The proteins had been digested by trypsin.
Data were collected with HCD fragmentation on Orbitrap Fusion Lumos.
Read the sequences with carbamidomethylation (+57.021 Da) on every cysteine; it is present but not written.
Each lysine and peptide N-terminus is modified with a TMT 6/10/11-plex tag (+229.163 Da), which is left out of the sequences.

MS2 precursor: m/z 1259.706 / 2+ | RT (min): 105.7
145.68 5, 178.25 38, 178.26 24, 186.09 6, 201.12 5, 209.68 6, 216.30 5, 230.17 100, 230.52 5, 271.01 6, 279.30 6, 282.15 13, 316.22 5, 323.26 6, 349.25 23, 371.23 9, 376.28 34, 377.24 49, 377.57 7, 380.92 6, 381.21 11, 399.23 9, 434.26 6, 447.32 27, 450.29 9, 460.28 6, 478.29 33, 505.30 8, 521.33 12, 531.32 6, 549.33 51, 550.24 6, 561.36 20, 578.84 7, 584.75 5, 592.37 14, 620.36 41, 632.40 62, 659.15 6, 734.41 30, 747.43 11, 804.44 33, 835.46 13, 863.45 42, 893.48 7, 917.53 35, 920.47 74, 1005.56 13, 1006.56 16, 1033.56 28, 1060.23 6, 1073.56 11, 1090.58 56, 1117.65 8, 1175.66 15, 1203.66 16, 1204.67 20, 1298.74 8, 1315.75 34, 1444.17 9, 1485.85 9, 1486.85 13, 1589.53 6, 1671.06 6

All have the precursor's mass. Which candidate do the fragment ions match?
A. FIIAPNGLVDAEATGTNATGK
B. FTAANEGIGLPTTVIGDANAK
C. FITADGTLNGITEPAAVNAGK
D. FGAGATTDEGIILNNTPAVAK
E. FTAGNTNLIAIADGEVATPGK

B

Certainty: near certain
Annotated peaks: internal-AN = 186.09 | internal-TV = 201.12 | whole tag = 230.17 | a1 = 349.25 | internal-TVIG = 371.23 | y1 = 376.28 | b1 = 377.24 | internal-PTTV = 399.23 | y2 = 447.32 | a2 = 450.29 | b2-18 = 460.28 | b2 = 478.29 | a3 = 521.33 | b3-18 = 531.32 | b3 = 549.33 | y3 = 561.36 | a4 = 592.37 | b4 = 620.36 | y4 = 632.40 | b5 = 734.41 | y5 = 747.43 | y6 = 804.44 | a6 = 835.46 | b6 = 863.45 | y7 = 917.53 | b7 = 920.47 | a8 = 1005.56 | a8 isotope = 1006.56 | b8 = 1033.56 | b9-17 = 1073.56 | b9 = 1090.58 | y9 = 1117.65 | a10 = 1175.66 | b10 = 1203.66 | b10 isotope = 1204.67 | y11 = 1315.75 | y13 = 1485.85 | y13 isotope = 1486.85